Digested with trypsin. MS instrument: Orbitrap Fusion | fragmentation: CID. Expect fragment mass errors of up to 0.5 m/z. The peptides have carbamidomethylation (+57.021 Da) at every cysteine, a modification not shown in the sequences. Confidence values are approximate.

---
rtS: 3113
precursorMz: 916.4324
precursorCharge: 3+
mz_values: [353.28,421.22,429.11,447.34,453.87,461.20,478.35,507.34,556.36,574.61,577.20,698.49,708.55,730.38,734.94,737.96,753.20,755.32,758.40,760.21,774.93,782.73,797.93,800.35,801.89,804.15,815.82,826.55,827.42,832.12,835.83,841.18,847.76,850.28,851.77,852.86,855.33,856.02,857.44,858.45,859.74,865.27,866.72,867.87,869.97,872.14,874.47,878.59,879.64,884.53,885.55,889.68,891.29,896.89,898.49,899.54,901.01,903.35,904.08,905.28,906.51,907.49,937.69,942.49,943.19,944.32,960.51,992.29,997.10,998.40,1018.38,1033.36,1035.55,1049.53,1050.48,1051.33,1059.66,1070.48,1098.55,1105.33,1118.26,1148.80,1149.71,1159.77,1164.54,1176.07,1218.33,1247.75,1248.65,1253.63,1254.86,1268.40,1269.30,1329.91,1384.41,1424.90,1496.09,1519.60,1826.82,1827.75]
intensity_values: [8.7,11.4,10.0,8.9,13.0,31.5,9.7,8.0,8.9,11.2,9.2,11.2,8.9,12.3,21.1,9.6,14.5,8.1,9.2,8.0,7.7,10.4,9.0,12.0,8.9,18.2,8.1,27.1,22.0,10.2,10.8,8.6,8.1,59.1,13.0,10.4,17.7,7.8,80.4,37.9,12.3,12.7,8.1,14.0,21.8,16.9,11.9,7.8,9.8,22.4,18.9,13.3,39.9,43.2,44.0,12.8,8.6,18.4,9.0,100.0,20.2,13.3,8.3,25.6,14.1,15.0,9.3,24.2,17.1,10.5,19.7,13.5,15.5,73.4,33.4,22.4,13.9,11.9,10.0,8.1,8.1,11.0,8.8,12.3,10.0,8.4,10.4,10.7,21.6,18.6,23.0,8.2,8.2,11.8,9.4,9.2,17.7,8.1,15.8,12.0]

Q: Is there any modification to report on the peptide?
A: Yes. To be listed: oxidation on M26.

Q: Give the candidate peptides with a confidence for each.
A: NVGKLDAEDPDVGTGMVGAPACGDVM[Oxidation]R
Match confidence: near certain

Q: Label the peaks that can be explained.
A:
- 1049.53: y10
- 850.28: b17++
- 1050.48: y10 iso1
- 461.20: y8++
- 942.49: b9
- 734.94: b15++
- 1253.63: b12
- 903.35: y18++ or y8-H2O
- 1826.82: b19
- 753.20: y6
- 800.35: b16++
- 1827.75: b19 iso1
- 421.22: y3
- 698.49: b7

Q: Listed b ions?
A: b7, b9, b12, b15, b16, b17 and b19.

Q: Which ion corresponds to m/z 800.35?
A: You are looking at b16++ at m/z 800.35, which corresponds to the first 16 residues (NVGKLDAEDPDVGTGM), charge 2+.